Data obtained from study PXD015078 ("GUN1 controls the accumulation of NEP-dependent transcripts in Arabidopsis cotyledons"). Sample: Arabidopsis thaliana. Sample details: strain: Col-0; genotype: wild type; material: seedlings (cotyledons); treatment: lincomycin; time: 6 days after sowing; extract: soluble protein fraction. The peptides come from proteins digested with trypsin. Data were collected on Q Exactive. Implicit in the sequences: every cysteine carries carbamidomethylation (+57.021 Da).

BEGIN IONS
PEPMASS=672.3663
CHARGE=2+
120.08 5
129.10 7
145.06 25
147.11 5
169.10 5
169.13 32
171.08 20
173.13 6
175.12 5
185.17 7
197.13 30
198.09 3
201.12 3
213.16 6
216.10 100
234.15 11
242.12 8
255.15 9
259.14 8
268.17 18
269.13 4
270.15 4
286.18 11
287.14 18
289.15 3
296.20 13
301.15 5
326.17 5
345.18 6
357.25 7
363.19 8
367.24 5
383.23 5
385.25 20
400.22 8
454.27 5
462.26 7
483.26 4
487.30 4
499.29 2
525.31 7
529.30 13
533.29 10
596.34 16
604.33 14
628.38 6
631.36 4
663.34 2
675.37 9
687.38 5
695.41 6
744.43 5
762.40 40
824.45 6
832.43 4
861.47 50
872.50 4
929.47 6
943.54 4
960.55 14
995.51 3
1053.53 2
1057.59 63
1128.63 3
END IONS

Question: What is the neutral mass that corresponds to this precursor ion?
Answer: Subtract 1.00728 from the m/z and multiply the result by 2: 1342.718 Da.

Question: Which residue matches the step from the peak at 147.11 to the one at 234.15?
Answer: It works out to 87.04, which fits serine (S) (residue mass 87.03).

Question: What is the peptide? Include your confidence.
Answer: SGAAPVVSAAAVESK (prob. 99%)

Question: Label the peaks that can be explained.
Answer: 147.11: y1, 234.15: y2, 363.19: y3, 462.26: y4, 533.29: y5, 604.33: y6, 675.37: y7, 762.40: y8, 861.47: y9, 960.55: y10, 1057.59: y11, 529.30: y11²⁺, 1128.63: y12, 145.06: b2, 216.10: b3, 287.14: b4, 483.26: b6, 129.10: y1-H2O, 345.18: y3-H2O, 198.09: b3-H2O, 269.13: b4-H2O, 259.14: a4, 169.10: int. AP, 169.13: int. PV-CO, 197.13: int. PV, 268.17: int. APV, 286.18: int. VVS, 296.20: int. PVV, 301.15: int. SAAA, 367.24: int. APVV, 383.23: int. PVVS, 454.27: int. PVVSA, 525.31: int. PVVSAA

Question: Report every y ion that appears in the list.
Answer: y1, y2, y3, y4, y5, y6, y7, y8, y9, y10, y11 and y12.